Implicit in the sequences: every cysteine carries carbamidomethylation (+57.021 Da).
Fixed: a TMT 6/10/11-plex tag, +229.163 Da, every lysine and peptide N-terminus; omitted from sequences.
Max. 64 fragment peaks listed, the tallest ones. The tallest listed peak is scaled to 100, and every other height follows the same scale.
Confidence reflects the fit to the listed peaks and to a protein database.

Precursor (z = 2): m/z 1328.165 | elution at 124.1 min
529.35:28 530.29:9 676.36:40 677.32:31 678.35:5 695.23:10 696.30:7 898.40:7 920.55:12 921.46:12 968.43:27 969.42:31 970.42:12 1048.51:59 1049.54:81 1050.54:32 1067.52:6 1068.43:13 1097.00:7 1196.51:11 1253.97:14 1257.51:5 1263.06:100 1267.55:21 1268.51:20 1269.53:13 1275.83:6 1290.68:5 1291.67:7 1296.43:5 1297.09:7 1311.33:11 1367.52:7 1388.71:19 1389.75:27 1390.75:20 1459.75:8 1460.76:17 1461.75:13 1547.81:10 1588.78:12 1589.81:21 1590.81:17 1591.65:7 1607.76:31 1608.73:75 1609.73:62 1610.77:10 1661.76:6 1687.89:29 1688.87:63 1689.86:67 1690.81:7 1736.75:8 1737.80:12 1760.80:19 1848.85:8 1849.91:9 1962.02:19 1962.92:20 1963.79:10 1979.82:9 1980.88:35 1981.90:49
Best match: EAVFPFQPGSVAEVCITFDQAN
Probability: 90%
Monoisotopic mass: 2654.2889 Da; Matched intensity: 28%; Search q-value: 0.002; From protein: Galectin-1 (LGALS1, P09382); Measured neutral mass: 2654.315 Da; Specificity: one end was not made by the enzyme
Fragment annotation:
529.35 28 b3
530.29 9 b3 13C
676.36 40 b4
677.32 31 ?
678.35 5 ?
695.23 10 y6
696.30 7 ?
898.40 7 ?
920.55 12 b6
921.46 12 ?
968.43 27 y8
969.42 31 ?
970.42 12 ?
1048.51 59 b7
1049.54 81 ?
1050.54 32 ?
1067.52 6 y9
1068.43 13 ?
1097.00 7 ?
1196.51 11 y10
1253.97 14 ?
1257.51 5 ?
1263.06 100 ?
1267.55 21 y11
1268.51 20 y11 13C
1269.53 13 ?
1275.83 6 ?
1290.68 5 ?
1291.67 7 ?
1296.43 5 ?
1297.09 7 ?
1311.33 11 ?
1367.52 7 ?
1388.71 19 b11
1389.75 27 ?
1390.75 20 ?
1459.75 8 b12
1460.76 17 ?
1461.75 13 ?
1547.81 10 ?
1588.78 12 b13
1589.81 21 y15-H2O
1590.81 17 y15-H2O 13C
1591.65 7 ?
1607.76 31 y15
1608.73 75 ?
1609.73 62 ?
1610.77 10 ?
1661.76 6 ?
1687.89 29 b14
1688.87 63 ?
1689.86 67 ?
1690.81 7 ?
1736.75 8 ?
1737.80 12 ?
1760.80 19 ?
1848.85 8 ?
1849.91 9 ?
1962.02 19 ?
1962.92 20 ?
1963.79 10 ?
1979.82 9 y18
1980.88 35 ?
1981.90 49 ?

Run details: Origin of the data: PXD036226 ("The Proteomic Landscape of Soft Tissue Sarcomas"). The sample analysed here came from Homo sapiens. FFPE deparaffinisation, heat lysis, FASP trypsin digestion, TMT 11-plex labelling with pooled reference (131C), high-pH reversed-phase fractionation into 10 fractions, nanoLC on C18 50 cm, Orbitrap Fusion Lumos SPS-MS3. Conditions of this sample: material: formalin-fixed paraffin-embedded tumour tissue; clinical group: soft tissue sarcoma; mixed: 10 sarcoma patient samples plus pooled reference; fraction: high-pH fraction 05. The protease used was trypsin. Instrument: Orbitrap Fusion Lumos (fragmentation by CID). Expect fragment mass errors of up to 0.5 m/z.